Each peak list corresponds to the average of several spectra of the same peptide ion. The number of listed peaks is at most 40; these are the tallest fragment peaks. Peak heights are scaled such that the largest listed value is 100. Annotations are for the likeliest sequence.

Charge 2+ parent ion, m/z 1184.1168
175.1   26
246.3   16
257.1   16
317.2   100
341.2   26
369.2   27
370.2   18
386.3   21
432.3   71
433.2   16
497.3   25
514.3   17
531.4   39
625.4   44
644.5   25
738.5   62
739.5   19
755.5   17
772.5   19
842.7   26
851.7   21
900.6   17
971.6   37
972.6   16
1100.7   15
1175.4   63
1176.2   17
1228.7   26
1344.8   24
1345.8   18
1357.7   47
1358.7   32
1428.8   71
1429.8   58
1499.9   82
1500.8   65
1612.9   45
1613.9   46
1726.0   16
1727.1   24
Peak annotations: 175.1: y1; 246.3: y2; 317.2: y3; 369.2: b4-NH3; 386.3: b4; 432.3: y4; 433.2: y4 iso1; 497.3: b5-NH3; 514.3: b5; 531.4: y5; 625.4: b6-NH3; 644.5: y6; 738.5: b7-NH3; 739.5: b7-NH3 iso1; 755.5: b7; 772.5: y7; 851.7: b8-NH3; 900.6: y8; 971.6: y9; 972.6: y9 iso1; 1100.7: y10; 1175.4: parent-H2O²⁺; 1228.7: y11; 1357.7: y12; 1358.7: y12 iso1; 1428.8: y13; 1429.8: y13 iso1; 1499.9: y14; 1500.8: y14 iso1; 1612.9: y15; 1613.9: y15 iso1; 1726.0: y16
Best hit: QSGIQQLLAAEQEAQQIVN(deam)AAR (99%)
PTMs: deamidation on N19
Formula: C99H167N31O36
Calculated mass: 2366.2190 Da
Matched intensity: 88%
Bond coverage: 18 of 21

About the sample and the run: In terms of species, the sample is from Zea mays. Which fragmentation method? HCD. Expect fragment mass errors of up to 0.5 m/z.